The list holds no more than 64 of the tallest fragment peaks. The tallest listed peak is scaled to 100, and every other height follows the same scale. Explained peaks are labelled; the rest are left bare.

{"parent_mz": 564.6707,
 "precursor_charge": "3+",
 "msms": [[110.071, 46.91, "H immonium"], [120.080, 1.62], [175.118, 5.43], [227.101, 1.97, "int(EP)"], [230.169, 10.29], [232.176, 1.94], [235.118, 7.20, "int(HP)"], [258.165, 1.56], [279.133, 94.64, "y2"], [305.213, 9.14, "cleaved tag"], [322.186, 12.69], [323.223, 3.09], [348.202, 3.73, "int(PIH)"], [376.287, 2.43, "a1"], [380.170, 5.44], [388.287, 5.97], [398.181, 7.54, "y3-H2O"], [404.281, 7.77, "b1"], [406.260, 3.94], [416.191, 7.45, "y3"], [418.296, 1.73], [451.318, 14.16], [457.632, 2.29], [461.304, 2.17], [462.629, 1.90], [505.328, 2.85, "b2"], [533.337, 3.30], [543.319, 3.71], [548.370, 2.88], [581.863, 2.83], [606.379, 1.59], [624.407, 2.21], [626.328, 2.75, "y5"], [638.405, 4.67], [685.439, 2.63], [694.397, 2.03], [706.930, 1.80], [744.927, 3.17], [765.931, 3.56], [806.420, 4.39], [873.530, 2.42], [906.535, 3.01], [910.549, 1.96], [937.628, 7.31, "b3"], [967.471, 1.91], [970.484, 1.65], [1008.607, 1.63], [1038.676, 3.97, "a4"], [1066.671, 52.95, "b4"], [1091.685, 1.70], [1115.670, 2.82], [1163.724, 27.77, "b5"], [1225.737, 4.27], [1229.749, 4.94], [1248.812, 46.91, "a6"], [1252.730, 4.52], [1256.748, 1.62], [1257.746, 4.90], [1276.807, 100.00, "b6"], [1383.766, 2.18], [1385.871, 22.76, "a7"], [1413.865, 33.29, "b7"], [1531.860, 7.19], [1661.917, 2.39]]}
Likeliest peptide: (tmtpro)-VTK(tmtpro)EPIHPY
P(correct): 99%
Elemental formula: C67[13C]14H128N14[15N]4O20
Monoisotopic mass: 1690.9903 Da
Precursor mass error: -0.0 ppm
Matched intensity: 75%
Cleavages seen: 7 of 8
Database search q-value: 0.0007
Protein's organism: Mus musculus
Measured neutral mass: 1690.990 Da
Stretches of unproven order: P8-Y9

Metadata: Sample from Mus musculus. Sample details: strain: C57BL/6J; genotype: wild type; mixed in run: ages 6, 15, 24 and 30 months. The enzyme used for digestion was trypsin. Analysis was carried out on Orbitrap Fusion Lumos.